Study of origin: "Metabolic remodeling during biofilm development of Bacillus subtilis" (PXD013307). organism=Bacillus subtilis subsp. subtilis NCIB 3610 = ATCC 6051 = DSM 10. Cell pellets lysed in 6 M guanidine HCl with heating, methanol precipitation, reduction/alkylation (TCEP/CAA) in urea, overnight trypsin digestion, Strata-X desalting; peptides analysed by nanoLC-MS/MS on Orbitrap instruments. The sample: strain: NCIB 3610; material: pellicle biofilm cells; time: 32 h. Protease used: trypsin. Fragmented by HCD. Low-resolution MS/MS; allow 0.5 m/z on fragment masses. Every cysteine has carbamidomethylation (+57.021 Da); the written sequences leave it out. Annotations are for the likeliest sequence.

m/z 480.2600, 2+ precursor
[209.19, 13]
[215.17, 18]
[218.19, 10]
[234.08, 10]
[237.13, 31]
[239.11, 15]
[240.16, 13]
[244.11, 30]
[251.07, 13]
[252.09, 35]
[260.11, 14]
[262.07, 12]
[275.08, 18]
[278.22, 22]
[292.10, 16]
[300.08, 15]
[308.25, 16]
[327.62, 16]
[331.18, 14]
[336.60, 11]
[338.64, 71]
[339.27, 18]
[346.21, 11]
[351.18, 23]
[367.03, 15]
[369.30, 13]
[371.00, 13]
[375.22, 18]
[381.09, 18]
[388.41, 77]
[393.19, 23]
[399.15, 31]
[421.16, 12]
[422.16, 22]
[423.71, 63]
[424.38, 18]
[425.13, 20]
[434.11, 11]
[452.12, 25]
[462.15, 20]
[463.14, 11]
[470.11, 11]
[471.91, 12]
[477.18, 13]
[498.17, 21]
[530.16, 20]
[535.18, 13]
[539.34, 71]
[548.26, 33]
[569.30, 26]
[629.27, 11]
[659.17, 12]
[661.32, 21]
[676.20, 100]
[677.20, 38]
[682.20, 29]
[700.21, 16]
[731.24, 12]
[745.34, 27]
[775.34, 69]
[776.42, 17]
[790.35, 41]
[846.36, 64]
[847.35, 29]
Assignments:
- y_2, 278.22
- y_3, 425.13
- y_4, 539.34
- y_5, 676.20
- y_5^2, 338.64
- y_6, 775.34
- y_6^2, 388.41
- y_7, 846.36
- y_7^2, 423.71
- b_4, 421.16
- b_5, 535.18
- b_6, 682.20
- y_2-H2O, 260.11
- y_5 13C, 677.20
- y_6 13C, 776.42
- y_7 13C, 847.35
Peptide candidates:
1. IAVHNFMK - near certain, 99%
Modifications: none
Calculated monoisotopic mass: 958.5059 Da
Mass error: -0.4 ppm
Explained intensity: 45%
Backbone bonds with an ion: 6 of 7
Source protein: Thiol-disulfide oxidoreductase ResA (resA, P35160)
Location: 108-115